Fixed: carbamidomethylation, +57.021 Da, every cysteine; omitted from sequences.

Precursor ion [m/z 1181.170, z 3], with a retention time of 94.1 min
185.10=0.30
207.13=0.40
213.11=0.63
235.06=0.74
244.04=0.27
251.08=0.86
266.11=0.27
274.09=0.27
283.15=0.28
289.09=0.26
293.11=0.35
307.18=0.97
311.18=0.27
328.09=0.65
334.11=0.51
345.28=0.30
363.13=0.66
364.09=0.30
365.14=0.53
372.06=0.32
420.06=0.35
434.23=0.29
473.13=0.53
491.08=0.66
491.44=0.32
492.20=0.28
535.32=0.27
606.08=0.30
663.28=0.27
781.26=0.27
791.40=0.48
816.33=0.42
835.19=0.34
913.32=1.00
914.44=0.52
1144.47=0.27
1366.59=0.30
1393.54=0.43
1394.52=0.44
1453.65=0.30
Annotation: y2 +CK = 307.18 | y3 +L = 420.06 | y4 +D = 535.32 | y5 +K = 663.28 | y7 +GA = 791.40 | y12 = 1366.59 | b3 +AVY = 334.11 | b12 = 1393.54 | y2-H2O = 289.09 | b12 13C = 1394.52
Assignment: AVYFPHQASNYDPDYDYECATQDGAKDLCK
Confidence in the match: fairly confident, 90%
Chemical formula: C154H217N39O54S2
Calculated monoisotopic mass: 3540.4875 Da
Explained intensity: 25%
Bond coverage: 8 of 29
Source protein: Outer membrane protein assembly factor BamA (bamA, P0A942)
Protein positions: 672-701
Taxon: Escherichia coli
Neutral mass: 3540.488 Da

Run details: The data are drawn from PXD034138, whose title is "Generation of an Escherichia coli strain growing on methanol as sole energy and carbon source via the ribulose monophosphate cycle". The biological source of the sample is Escherichia coli. The sample was digested using trypsin. Measured on Orbitrap Fusion Lumos. Fragments were measured at unit resolution, so match them within 0.5 m/z.